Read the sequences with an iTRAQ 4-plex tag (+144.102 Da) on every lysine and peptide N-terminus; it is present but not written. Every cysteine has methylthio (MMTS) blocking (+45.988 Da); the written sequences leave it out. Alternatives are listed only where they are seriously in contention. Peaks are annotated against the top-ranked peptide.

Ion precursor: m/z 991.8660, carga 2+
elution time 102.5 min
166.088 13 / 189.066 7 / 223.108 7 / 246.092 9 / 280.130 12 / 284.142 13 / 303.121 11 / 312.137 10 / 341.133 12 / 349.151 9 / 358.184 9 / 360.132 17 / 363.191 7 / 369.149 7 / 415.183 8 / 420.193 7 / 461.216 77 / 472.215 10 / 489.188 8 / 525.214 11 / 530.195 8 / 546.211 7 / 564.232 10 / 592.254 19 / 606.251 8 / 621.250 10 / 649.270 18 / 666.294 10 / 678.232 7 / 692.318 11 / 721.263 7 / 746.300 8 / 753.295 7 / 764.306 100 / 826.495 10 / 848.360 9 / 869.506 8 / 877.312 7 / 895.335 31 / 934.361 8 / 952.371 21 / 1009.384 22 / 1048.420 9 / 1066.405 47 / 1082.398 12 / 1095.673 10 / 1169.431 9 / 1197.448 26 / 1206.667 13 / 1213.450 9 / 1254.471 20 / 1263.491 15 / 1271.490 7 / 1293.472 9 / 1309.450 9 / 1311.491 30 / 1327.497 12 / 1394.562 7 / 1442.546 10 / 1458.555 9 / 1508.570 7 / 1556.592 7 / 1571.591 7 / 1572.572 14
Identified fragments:
| m/z | ion |
|---|---|
| 166.088 | y1 +F |
| 223.108 | y2 +G |
| 280.130 | y3 +G |
| 525.214 | y6 +GGM |
| 461.216 | b4 |
| 592.254 | b5 +M |
| 649.270 | b6 +G |
| 764.306 | b7 +D |
| 895.335 | b8 +M |
| 952.371 | b9 +G |
| 1009.384 | b10 +G |
| 1066.405 | b11 +G |
| 1197.448 | b12 +M |
| 1254.471 | b13 +G |
| 1311.491 | b14 +G |
| 1572.572 | b17 +M[+15.9949]GG |
| 1327.497 | y16-CH4SO |
| 746.300 | b7-H2O |
| 934.361 | b9-H2O |
| 1293.472 | b14-H2O |
| 1508.570 | b17-CH4SO |
| 246.092 | int MGG |
Peptide: SGGDMGDMGGGMGGM[+15.9949]GGMGGF - 90% / SGGDMGDMGGGMGGMGGM[+15.9949]GGF - 5%
Same sequence; the site is what is uncertain.
Mods: oxidation on M15
Elemental formula: C73[13C]3H119N22[15N]O29S5
Monoisotopic mass: 1981.7219 Da
Error: -2.2 ppm
Organism: Acidithiobacillus ferrooxidans
Order not shown by the fragments: S1-D4

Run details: Sample: Acidithiobacillus ferrooxidans ATCC 53993. Recorded for this sample: strain: ATCC 53993; material: cells; itraq mix: control (114), adapted to 100 mM CdSO4 (115), 60 min shock in 75 mM CdSO4 (116). enzyme=trypsin. What were the spectra measured on? TripleTOF 5600.